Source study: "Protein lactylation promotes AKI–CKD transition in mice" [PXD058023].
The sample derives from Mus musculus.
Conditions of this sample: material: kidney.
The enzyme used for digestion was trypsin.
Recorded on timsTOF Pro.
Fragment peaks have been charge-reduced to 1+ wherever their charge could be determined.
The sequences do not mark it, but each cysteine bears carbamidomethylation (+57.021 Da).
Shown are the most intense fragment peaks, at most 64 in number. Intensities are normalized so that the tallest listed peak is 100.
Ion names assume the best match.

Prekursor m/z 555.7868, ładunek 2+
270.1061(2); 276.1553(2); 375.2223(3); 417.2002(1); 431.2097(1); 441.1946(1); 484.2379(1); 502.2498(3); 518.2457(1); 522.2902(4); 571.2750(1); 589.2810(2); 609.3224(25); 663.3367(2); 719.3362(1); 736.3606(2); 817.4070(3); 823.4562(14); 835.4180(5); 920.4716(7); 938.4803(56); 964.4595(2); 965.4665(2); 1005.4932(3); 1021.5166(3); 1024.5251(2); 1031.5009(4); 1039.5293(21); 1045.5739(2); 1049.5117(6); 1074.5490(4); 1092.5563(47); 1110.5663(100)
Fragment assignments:
* 270.1061 = b3-H2O
* 276.1553 = y2
* 375.2223 = y3
* 417.2002 = internal DK[hydroxyisobutyryl]S
* 431.2097 = internal TDK[hydroxyisobutyryl]
* 484.2379 = b4-H2O
* 502.2498 = b4
* 518.2457 = internal TDK[hydroxyisobutyryl]S
* 522.2902 = y4
* 571.2750 = b5-H2O
* 589.2810 = b5
* 609.3224 = y5
* 817.4070 = b7-H2O
* 823.4562 = y6
* 835.4180 = b7
* 920.4716 = y7-H2O
* 938.4803 = y7
* 964.4595 = b8
* 1021.5166 = y8-H2O
* 1039.5293 = y8
* 1110.5663 = precursor
Top candidate: ATDK[hydroxyisobutyryl]SFVEK (good)
Modifications: hydroxyisobutyrylation on K4
Elemental formula: C49H79N11O18
Theoretical neutral mass: 1109.5605 Da
Mass error: -1.3 ppm
Explained intensity: 77%
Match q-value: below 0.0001
Neutral mass: 1109.559 Da
Stretches of unproven order: none